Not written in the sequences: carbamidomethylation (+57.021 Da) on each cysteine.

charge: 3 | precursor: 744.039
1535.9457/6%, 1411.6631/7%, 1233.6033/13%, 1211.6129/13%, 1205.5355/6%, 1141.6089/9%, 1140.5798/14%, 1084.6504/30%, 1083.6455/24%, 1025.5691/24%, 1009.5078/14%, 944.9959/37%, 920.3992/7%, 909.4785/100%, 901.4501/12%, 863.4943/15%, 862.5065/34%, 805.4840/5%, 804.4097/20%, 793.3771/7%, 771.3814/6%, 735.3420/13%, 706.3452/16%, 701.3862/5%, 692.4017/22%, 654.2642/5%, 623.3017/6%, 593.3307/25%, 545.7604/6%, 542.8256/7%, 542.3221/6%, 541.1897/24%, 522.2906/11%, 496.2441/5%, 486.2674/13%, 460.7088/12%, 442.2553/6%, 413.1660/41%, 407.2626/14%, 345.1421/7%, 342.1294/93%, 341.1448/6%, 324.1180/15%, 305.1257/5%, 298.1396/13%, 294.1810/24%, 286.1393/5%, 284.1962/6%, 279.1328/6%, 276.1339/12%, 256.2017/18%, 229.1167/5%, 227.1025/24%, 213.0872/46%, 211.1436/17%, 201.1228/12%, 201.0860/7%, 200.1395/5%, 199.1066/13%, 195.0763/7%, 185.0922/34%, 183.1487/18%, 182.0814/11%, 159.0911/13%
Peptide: no peptide assigned

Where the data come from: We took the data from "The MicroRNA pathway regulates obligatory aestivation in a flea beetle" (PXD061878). This one is from Psylliodes chrysocephalus. Recorded for this sample: material: whole body, adult females (pool of 4). Enzymatic digestion was performed using trypsin. Acquisition details: instrument Q Exactive, fragmentation HCD.